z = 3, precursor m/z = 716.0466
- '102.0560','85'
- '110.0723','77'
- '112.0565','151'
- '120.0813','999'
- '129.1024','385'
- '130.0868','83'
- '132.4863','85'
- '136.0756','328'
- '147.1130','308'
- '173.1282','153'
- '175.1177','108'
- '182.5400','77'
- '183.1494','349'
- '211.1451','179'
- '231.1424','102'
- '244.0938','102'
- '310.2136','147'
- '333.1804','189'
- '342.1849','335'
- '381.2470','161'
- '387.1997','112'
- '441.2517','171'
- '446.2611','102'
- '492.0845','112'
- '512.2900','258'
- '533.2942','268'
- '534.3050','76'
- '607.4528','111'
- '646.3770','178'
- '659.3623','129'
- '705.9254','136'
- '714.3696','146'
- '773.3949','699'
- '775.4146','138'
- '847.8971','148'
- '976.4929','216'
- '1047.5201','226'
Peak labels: y(1) +K = 147.1130, y(3) +AD = 333.1804, y(4) +I = 446.2611, y(5) +S = 533.2942, y(6) +L = 646.3770, y(9) +TND = 976.4929, y(10) +A = 1047.5201, b(3) +MPL = 342.1849, b(4) +V = 441.2517, b(5) +A = 512.2900, b(6) +F = 659.3623, b(7) +N = 773.3949, y(1)-H2O = 129.1024, y(1)-NH3 = 130.0868, internal-PL-CO = 183.1494, internal-PL = 211.1451, internal-PLV = 310.2136, internal-PLVA = 381.2470, F immonium = 120.0813
Candidates:
  MPLVAFNVNLATNDLSIADK	0.99
Modifications: none
Formula: C95H156N24O30S
Calculated monoisotopic mass: 2145.1140 Da
Backbone bonds with an ion: 12 of 19
Observed mass: 2145.118 Da
Order taken from the database: M1-L3, V8-L10, T12-D14, A18-D19

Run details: Cleavage enzyme: trypsin. Instrument: Q Exactive.